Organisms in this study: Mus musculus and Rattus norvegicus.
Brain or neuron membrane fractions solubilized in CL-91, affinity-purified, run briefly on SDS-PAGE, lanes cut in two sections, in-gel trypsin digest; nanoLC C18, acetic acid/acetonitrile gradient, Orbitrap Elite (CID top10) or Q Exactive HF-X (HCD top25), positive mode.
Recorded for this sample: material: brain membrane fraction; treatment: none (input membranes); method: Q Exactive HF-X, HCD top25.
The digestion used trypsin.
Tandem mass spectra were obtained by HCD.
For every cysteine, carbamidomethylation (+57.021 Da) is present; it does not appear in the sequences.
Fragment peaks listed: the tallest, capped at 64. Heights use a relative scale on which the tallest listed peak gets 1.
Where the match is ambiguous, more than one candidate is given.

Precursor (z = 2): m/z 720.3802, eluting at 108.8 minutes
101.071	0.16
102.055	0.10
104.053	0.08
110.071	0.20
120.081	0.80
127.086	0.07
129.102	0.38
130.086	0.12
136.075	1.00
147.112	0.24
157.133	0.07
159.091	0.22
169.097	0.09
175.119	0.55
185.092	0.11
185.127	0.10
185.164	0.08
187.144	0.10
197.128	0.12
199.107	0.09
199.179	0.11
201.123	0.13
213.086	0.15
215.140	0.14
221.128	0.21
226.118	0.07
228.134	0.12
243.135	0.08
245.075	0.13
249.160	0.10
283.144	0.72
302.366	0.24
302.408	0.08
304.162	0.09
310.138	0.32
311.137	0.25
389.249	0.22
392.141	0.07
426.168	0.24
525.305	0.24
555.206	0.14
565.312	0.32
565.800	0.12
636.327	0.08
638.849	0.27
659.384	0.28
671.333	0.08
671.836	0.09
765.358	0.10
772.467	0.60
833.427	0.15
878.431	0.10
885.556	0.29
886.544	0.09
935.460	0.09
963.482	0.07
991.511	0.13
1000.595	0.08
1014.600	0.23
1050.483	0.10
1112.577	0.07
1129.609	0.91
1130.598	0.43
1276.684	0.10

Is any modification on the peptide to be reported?
Modifications to report: none.

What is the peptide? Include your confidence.
YFDEILNKLER (secure)

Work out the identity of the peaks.
102.055 [imm E]; 120.081 [imm F]; 136.075 [imm Y]; 175.119 [y1]; 215.140 [int. EI-CO]; 228.134 [int. LN]; 243.135 [int. EI]; 245.075 [int. DE]; 283.144 [a2]; 304.162 [y2]; 311.137 [b2]; 392.141 [int. FDE]; 426.168 [b3]; 555.206 [b4]; 565.312 [y9++]; 638.849 [y10++]; 659.384 [y5]; 772.467 [y6]; 885.556 [y7]; 1014.600 [y8]; 1112.577 [y9-NH3]; 1129.609 [y9]; 1130.598 [y9 isotope]; 1276.684 [y10]

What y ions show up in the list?
y1, y2, y5, y6, y7, y8, y9 and y10.

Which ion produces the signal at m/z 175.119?
m/z 175.119 corresponds to y1, i.e. the last residue (R), charge 1+.

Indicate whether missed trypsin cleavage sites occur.
1 found, after K8.